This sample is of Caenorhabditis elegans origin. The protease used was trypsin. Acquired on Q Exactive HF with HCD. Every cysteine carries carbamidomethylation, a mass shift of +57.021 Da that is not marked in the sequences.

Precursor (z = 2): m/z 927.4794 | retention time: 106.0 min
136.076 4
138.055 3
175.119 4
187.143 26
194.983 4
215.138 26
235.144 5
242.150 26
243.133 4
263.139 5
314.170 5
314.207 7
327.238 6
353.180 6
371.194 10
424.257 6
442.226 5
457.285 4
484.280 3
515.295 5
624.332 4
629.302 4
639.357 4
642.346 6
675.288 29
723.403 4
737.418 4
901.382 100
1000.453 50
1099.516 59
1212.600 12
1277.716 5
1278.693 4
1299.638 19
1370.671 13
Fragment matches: 175.12 = y1; 215.14 = internal LE-28; 242.15 = b3; 243.13 = internal LE; 314.17 = internal ALE; 371.19 = internal GALE; 484.28 = b5; 624.33 = b7-18; 642.35 = b7; 675.29 = y5; 737.42 = b8-18; 901.38 = y7; 1000.45 = y8; 1099.52 = y9; 1212.60 = y10; 1299.64 = y11; 1370.67 = y12
Call: LGALEASIVVPEPECNR
Confidence: almost certain, 98%
Formula: C79H132N22O27S | Monoisotopic mass: 1852.9353 Da | Precursor error: +4.8 ppm | Explained intensity: 78% | Bonds covered: 9 of 16 | Residues the ladder does not order: L1-A3, L4-E5, P11-E12, P13-N16